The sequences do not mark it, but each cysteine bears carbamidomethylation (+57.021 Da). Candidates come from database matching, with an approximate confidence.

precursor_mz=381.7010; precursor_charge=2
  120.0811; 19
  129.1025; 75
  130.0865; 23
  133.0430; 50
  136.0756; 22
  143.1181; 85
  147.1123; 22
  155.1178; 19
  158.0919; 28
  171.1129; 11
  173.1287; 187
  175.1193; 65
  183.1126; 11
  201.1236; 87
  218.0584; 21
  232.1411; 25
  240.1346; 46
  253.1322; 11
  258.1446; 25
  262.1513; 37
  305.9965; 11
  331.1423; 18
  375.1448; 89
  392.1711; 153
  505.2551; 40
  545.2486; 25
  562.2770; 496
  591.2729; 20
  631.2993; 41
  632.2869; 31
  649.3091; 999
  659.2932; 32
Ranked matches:
#1 ISGICGR, 99%
Modifications: only the fixed ones
Elemental formula: C30H55N11O10S
Mass error: +2.7 ppm
Explained intensity: 90%
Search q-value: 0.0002
Protein: YaaT-like protein involved in sporulation or related to DNA replication (CD630_35480, Q181E9)
Taxon: Clostridioides difficile
Measured neutral mass: 761.387 Da
Peaks accounted for:
133.0430  C(cam) immonium
143.1181  int. GI-CO
158.0919  y1-NH3
171.1129  int. GI
173.1287  a2
175.1193  y1
183.1126  b2-H2O
201.1236  b2
218.0584  int. CG
232.1411  y2
240.1346  b3-H2O
253.1322  y4 2+
258.1446  b3
331.1423  int. GIC
375.1448  y3-NH3
392.1711  y3
505.2551  y4
545.2486  y5-NH3
562.2770  y5
631.2993  y6-H2O
632.2869  y6-NH3
649.3091  y6

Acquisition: Species of origin: Clostridioides difficile 630. Recorded for this sample: strain: 630; material: spores; extract: total spore proteins, urea 8 M. Peptides were generated by digestion with trypsin. Spectra from Q Exactive HF, fragmentation method HCD.